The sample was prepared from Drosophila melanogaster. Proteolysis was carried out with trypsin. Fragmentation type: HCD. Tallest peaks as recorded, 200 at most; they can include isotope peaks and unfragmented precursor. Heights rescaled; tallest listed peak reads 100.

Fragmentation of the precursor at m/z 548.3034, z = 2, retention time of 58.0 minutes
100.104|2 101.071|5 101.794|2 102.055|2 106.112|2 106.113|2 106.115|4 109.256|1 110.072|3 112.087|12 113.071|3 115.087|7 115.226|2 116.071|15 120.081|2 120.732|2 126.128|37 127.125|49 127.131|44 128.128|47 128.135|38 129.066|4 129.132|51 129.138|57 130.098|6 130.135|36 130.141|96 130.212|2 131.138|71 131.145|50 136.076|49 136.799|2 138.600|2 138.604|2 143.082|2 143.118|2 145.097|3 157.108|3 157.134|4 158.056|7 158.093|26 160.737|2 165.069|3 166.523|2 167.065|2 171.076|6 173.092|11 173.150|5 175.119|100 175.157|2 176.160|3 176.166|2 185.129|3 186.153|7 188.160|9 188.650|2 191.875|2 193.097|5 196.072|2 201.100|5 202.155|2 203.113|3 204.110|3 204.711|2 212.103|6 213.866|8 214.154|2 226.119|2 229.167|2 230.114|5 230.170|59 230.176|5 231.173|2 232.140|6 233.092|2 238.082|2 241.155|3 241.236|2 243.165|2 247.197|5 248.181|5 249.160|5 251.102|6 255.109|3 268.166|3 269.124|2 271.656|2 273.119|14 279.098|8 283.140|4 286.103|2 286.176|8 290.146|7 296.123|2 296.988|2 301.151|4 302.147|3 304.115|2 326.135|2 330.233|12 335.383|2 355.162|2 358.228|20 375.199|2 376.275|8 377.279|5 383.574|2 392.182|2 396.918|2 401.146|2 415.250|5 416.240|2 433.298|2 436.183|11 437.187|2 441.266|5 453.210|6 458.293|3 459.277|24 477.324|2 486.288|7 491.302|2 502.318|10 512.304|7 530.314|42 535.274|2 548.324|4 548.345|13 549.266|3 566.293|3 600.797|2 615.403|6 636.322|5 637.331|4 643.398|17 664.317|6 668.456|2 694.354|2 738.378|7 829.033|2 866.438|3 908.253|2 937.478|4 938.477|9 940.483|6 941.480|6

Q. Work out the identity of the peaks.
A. 175.119 (y1); 130.141 (reporter); 131.138 (reporter); 230.170 (intact tag); 129.138 (reporter); 129.132 (reporter); 131.145 (reporter); 127.125 (reporter); 136.076 (imm. Y); 128.128 (reporter); 127.131 (reporter); 530.314 (b3); 128.135 (reporter); 126.128 (reporter); 130.135 (reporter); 158.093 (y1-NH3); 459.277 (b2); 358.228 (b1); 643.398 (b4); 273.119 (y2-NH3); 330.233 (a1); 112.087 (imm. R-NH3); 173.092 (internal TA); 436.183 (y3-NH3); 502.318 (a3); 286.176 (internal TAL); 279.098 (internal YD); 738.378 (y6); 290.146 (y2); 512.304 (b3-H2O); 251.102 (internal YD-CO); 615.403 (a4); 453.210 (y3); 441.266 (b2-H2O); 101.071 (imm. Q); 157.134 (internal AL-CO); 268.166 (internal TAL-H2O); 157.108 (y1-H2O); 185.129 (internal AL); 566.293 (y4); 145.097 (internal TA-CO); 437.187 (y3-NH3 M+1); 231.173 (intact tag M+1); 392.182 (internal LYD)

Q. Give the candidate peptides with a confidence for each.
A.
1) [TMT6plex]-QTALYDR (confidence 0.99)

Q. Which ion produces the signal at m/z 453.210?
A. The signal at m/z 453.210 corresponds to y3, namely the last 3 residues (YDR), charge 1+.

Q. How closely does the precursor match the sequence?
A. The theoretical value, m/z 548.3034, yields a relative error of -0.1 ppm.

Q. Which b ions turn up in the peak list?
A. b1, b2, b3 and b4.

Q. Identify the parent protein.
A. Transcription factor (stwl, Q24156), residues 18 to 24.